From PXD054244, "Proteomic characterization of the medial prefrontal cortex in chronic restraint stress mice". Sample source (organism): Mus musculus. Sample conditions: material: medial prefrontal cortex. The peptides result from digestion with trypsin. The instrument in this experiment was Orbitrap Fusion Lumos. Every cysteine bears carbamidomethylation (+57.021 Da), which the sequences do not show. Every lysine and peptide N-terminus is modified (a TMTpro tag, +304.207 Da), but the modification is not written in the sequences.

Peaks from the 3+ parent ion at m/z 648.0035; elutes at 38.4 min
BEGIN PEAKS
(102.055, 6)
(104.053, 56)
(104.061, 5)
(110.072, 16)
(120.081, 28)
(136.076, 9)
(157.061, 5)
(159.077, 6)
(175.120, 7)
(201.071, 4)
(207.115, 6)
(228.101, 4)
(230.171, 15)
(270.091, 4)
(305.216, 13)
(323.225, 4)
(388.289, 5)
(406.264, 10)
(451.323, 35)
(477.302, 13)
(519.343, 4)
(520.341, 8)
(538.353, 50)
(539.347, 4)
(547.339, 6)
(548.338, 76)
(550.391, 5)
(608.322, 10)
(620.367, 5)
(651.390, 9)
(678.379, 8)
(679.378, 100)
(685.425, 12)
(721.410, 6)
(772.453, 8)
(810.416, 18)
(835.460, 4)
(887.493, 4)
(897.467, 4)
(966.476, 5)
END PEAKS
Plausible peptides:
  TAAMMSSADSFSK, 0.99
Mods: only the fixed ones | Intensity explained: 76% | Bond coverage: 11 of 12 | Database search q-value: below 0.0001 | Species: Mus musculus
Identified fragments:
- 451.323: y1
- 538.353: y2
- 685.425: y3
- 772.453: y4
- 887.493: y5
- 406.264: b1
- 477.302: b2
- 548.338: b3
- 679.378: b4
- 810.416: b5
- 897.467: b6
- 966.476: b7-H2O
- 520.341: a3
- 651.390: a4
- 159.077: int(SA)
- 104.053: immonium M
- 120.081: immonium F
- 305.216: whole tag